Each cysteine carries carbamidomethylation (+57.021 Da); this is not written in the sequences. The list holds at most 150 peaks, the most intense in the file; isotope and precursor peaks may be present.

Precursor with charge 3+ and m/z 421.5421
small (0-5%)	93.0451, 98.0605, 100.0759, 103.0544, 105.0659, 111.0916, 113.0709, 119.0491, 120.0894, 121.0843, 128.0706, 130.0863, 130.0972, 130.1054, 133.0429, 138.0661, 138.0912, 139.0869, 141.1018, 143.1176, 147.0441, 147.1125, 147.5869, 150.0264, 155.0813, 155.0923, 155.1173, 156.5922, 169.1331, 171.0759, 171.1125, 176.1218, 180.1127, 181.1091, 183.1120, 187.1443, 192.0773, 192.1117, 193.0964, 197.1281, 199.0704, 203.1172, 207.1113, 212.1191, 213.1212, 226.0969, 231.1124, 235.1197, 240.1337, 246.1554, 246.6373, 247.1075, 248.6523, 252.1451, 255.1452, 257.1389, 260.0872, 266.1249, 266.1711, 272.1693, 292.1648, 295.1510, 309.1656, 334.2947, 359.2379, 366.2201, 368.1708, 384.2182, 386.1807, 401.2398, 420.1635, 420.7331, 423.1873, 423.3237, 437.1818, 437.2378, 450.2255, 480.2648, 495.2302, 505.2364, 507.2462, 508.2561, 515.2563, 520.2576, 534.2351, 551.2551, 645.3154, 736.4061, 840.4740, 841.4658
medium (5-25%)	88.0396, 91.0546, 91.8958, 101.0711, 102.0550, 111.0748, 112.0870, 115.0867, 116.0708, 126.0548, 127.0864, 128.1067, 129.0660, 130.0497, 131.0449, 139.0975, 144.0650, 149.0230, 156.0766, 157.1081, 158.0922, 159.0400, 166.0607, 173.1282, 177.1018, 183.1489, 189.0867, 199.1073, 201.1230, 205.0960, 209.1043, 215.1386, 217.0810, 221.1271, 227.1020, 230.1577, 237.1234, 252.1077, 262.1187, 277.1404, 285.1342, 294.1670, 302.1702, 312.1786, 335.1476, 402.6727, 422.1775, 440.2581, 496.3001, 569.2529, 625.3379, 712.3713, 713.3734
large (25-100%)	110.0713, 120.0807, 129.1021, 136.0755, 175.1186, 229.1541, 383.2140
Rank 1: DTYK(carb)SEIAHR
Match confidence: highly likely, 85%
PTMs: carbamylation on K4; Molecular formula: C53H83N17O19; Monoisotopic mass: 1261.6051 Da; Backbone bonds with an ion: 7 of 9; Protein match: Albumin (ALB, A0A6I9IHM8); Protein's organism: Vicugna pacos; Neutral mass: 1261.604 Da
Ion assignments:
88.0396: a(1)
102.0550: E immonium
110.0713: H immonium
111.0748: H immonium isotope
112.0870: R-NH3 immonium
136.0755: Y immonium
156.5922: y(2)++
157.1081: y(1)-H2O
158.0922: y(1)-NH3
175.1186: y(1)
176.1218: y(1) isotope
189.0867: a(2)
192.1117: y(3)++
199.0704: b(2)-H2O
217.0810: b(2)
248.6523: y(4)++
294.1670: y(2)-H2O
295.1510: y(2)-NH3
312.1786: y(2)
383.2140: y(3)
384.2182: y(3) isotope
496.3001: y(4)
515.2563: y(8)-NH3++
625.3379: y(5)
712.3713: y(6)
713.3734: y(6) isotope

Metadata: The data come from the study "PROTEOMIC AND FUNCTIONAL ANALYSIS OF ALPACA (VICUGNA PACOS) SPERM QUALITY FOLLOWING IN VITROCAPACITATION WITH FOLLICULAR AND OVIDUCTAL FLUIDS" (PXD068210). Source organism: Vicugna pacos. Fluids centrifuged and filtered; 20 µg protein run into 10% SDS-PAGE, Coomassie stained, lane excised, reduced, alkylated, trypsin in-gel digested, Zip-Tip C18 desalted; nanoLC (EASY-nLC 1000) on Q Exactive, data-dependent MS/MS. Sample conditions: material: follicular fluid; time: preovulatory (7-9 mm follicles). For digestion, trypsin was used. Spectra were acquired by HCD fragmentation; the instrument was Q Exactive.